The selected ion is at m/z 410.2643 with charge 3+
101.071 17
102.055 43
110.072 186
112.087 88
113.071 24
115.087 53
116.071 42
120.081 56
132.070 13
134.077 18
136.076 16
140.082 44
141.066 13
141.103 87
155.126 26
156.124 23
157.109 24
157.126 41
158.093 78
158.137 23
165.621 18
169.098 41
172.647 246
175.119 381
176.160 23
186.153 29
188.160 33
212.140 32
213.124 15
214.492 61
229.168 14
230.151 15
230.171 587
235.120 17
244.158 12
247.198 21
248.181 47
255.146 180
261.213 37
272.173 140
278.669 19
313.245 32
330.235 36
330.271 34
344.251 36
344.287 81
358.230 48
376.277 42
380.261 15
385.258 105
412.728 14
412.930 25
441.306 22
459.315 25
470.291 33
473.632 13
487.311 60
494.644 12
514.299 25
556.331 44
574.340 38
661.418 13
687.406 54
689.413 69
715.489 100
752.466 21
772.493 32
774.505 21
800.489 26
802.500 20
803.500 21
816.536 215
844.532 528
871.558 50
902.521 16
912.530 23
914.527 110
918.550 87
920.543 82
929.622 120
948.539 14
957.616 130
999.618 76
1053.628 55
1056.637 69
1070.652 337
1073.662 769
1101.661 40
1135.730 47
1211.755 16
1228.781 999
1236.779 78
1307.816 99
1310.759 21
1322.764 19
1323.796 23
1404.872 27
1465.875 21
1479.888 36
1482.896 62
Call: (tmt)-AGK(tmt)LEPR, probability 0.70; alternatively (tmt)-AGK(tmt)ELPR, probability 0.10; alternatively something unlisted, probability 0.20
The order of two neighbouring residues is in doubt.
Annotated peaks for the first candidate: 102.055 is immonium E, 112.087 is immonium R-NH3, 157.109 is y1-H2O, 158.093 is y1-NH3, 175.119 is y1, 230.171 is cleaved tag, 255.146 is y2-NH3, 272.173 is y2, 330.235 is a2, 358.230 is b2, 514.299 is y4, 715.489 is b3, 871.558 is y5, 929.622 is a5, 957.616 is b5, 1228.781 is p

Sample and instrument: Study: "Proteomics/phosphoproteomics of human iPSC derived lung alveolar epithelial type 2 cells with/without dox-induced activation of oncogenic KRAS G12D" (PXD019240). The biological material was derived from Homo sapiens. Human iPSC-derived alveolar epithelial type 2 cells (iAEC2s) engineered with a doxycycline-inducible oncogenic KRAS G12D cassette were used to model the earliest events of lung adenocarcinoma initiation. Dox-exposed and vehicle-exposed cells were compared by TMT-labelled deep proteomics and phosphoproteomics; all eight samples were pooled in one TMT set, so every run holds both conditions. Experimental condition: strain: iPSC line with NKX2-1 GFP and SFTPC tdTomato reporters; material: iPSC-derived alveolar epithelial type 2 cells; genotype: doxycycline-inducible KRAS G12D in AAVS1; extract: whole proteome; tmt mix: doxycycline vs vehicle. Proteins were subjected to digestion with trypsin. Mass spectrometer: Q Exactive HF-X. The peak lists were processed by MaxQuant, which moves fragments of known charge to their 1+ m/z.